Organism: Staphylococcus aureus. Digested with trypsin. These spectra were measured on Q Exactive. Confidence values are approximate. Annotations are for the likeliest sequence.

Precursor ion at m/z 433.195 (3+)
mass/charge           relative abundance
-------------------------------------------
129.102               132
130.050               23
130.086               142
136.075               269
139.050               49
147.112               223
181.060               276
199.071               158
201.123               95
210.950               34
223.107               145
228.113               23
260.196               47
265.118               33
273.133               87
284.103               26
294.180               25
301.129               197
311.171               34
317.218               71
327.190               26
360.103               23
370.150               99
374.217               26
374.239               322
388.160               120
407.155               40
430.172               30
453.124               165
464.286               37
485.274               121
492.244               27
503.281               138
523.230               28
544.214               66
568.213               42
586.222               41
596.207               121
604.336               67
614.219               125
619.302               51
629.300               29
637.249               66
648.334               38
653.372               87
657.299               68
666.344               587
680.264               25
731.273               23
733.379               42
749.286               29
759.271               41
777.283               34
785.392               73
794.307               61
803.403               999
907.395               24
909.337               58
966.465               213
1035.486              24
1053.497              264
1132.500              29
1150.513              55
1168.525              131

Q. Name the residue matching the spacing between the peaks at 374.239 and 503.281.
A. A gap of 129.042 fits glutamate (E), residue mass 129.043.

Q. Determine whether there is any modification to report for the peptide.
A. None to report.

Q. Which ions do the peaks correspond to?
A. 147.112 = y1 +K; 260.196 = y2 +I; 317.218 = y3 +G; 374.239 = y4 +G; 503.281 = y5 +E; 666.344 = y6 +Y; 803.403 = y7 +H; 966.465 = y8 +Y; 1053.497 = y9 +S; 1168.525 = y10 +D; 129.102 = y1-H2O; 130.086 = y1-NH3; 485.274 = y5-H2O; 648.334 = y6-H2O; 785.392 = y7-H2O; 1035.486 = y9-H2O; 1150.513 = y10-H2O; 614.219 = b5-H2O; 777.283 = b6-H2O; 273.133 = internal-YH-CO; 301.129 = internal-YH; 370.150 = internal-SYH-H2O; 388.160 = internal-SYH; 407.155 = internal-YEGG; 430.172 = internal-HYE; 136.075 = imm Y

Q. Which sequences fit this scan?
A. EDSYHYEGGIK (very high, 99%)

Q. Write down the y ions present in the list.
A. y1, y2, y3, y4, y5, y6, y7, y8, y9 and y10.